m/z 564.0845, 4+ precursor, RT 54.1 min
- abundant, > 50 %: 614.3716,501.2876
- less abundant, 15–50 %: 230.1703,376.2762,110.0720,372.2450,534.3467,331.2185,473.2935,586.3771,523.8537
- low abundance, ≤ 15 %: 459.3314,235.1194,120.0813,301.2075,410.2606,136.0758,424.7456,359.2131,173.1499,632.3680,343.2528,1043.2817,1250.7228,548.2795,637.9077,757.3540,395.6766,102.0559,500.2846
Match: (+229.16)-AAELPHMDIEALK(+229.16)K(+229.16) (99%)
PTMs: a TMT 6/10/11-plex tag on the N-terminus, a TMT 6/10/11-plex tag on K13 and a TMT 6/10/11-plex tag on K14
Theoretical neutral mass: 2252.3171 Da
Precursor mass error: -3.6 ppm
Cleavages seen: 9 of 13
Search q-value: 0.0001
From protein: Large ribosomal subunit protein uL1 (rpl10a, Q6PC69)
Taxon: Danio rerio
Order not fixed by the main ion series: P5-H6, D8-I9, A11-K13
Marked peaks: 614.37 (b4), 501.29 (b3), 230.17 (tag ion), 376.28 (y1), 110.07 (immonium H), 372.25 (b2), 473.29 (a3), 586.38 (a4), 523.85 (y5^2), 459.33 (y4^2), 235.12 (int. PH), 301.21 (b1), 424.75 (b6^2), 637.91 (y7^2), 102.06 (immonium E)

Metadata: The sample is from Danio rerio. Sample conditions: material: liver; time: 21 days exposure. Cleaved with trypsin. Note that the instrument was Q Exactive.